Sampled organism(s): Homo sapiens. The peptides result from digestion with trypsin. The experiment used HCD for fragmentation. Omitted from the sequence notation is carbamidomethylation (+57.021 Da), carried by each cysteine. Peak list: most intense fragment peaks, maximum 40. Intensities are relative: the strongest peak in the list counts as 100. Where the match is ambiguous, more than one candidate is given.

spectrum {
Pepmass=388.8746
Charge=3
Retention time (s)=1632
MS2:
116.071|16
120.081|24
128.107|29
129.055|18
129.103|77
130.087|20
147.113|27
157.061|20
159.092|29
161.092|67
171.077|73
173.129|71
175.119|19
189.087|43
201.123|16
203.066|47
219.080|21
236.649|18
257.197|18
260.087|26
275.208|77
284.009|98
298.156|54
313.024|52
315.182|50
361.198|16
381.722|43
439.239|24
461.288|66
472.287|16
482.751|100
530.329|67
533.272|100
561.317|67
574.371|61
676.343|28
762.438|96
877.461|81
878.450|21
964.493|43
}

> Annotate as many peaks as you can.
m/z 147.11: y1 +K
m/z 275.21: y2 +K
m/z 461.29: y3 +W
m/z 574.37: y4 +L
m/z 762.44: y6 +GM
m/z 381.72: y6^2
m/z 877.46: y7 +D
m/z 439.24: y7^2
m/z 964.49: y8 +S
m/z 482.75: y8^2
m/z 533.27: y9^2 +T
m/z 201.12: b2 +VT
m/z 129.10: y1-H2O
m/z 130.09: y1-NH3
m/z 257.20: y2-H2O
m/z 173.13: a2
m/z 161.09: internal TS-CO
m/z 171.08: internal TS-H2O
m/z 189.09: internal TS
m/z 203.07: internal SD
m/z 260.09: internal SDG
m/z 315.18: internal WK
m/z 159.09: W immonium

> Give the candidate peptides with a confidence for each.
* VTSDGMLWKK [99%]

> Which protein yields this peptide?
F-box/WD repeat-containing protein 1A (BTRC, Q9Y297), residues 218 to 227.

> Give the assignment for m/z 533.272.
The peak at m/z 533.272 is y9^2: the last 9 residues (TSDGMLWKK), charge 2+.

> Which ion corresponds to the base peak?
The peak at m/z 533.272 is assigned to y9^2, which represents the last 9 residues (TSDGMLWKK), charge 2+.